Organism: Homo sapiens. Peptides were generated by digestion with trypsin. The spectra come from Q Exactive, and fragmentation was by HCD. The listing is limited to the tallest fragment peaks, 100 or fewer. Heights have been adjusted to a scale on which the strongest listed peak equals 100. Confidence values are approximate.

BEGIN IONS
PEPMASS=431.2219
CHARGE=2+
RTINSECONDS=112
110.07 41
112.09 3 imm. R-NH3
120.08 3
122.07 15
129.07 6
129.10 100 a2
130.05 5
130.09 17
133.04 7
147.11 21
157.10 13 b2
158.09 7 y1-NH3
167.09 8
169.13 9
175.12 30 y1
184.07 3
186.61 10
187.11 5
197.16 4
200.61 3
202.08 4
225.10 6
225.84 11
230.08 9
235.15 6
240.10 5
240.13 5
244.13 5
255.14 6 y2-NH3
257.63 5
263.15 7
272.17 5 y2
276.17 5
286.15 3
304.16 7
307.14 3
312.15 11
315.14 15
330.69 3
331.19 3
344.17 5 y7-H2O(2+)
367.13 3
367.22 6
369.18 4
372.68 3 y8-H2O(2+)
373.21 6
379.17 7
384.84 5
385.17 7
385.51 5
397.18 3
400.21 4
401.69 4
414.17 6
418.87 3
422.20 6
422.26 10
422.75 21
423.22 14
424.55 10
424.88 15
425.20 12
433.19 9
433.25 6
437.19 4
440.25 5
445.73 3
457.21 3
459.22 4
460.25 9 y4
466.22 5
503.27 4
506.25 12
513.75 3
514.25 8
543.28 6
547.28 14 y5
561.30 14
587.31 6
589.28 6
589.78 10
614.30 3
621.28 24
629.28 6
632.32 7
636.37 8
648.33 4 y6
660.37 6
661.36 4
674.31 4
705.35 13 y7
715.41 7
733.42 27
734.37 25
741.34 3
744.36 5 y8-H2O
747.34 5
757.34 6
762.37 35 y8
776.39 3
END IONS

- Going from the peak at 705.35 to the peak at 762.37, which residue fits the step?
  It works out to 57.02, which fits glycine (G) (residue mass 57.02).

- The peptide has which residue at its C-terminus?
  Arginine (R)

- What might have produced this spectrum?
  #1 VGGTSSTPR, 0.99

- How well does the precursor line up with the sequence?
  Calculated m/z: 431.2249; error: -6.9 ppm.